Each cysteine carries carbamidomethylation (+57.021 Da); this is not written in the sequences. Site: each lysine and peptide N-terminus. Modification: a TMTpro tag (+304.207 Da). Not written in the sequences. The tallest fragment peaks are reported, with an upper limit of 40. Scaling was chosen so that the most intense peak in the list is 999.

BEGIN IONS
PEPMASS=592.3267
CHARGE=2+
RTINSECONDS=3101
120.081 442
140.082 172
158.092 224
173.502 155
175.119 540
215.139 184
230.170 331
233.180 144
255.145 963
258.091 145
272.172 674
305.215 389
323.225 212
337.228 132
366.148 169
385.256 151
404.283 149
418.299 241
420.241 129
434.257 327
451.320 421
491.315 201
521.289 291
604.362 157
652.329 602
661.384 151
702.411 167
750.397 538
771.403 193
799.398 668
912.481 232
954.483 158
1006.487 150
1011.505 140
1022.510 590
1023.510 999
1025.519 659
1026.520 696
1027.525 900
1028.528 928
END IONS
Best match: ESMFLPR
Confidence: very high
Runners-up: n/a
PTMs: only the fixed ones
Calculated monoisotopic mass: 1182.6392 Da
Precursor error: -0.3 ppm
Matched intensity: 44%
Bonds covered: 6 of 6
Protein match: Rap guanine nucleotide exchange factor 2 (Rapgef2, A0ABK0LJJ5)
Protein positions: 86-92
Protein's organism: Rattus norvegicus
Residues the ladder does not order: none
Assigned peaks: 120.081 -> F immonium; 158.092 -> y1-NH3; 175.119 -> y1; 255.145 -> y2-NH3; 272.172 -> y2; 305.215 -> tag ion; 366.148 -> int SMF; 385.256 -> y3; 434.257 -> b1; 521.289 -> b2; 652.329 -> b3; 750.397 -> y6; 771.403 -> a4; 799.398 -> b4; 912.481 -> b5

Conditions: Sampled organism(s): Rattus norvegicus. Recorded for this sample: material: whole brain. Enzymatic digestion was performed using trypsin. Acquisition: HCD on Orbitrap Fusion.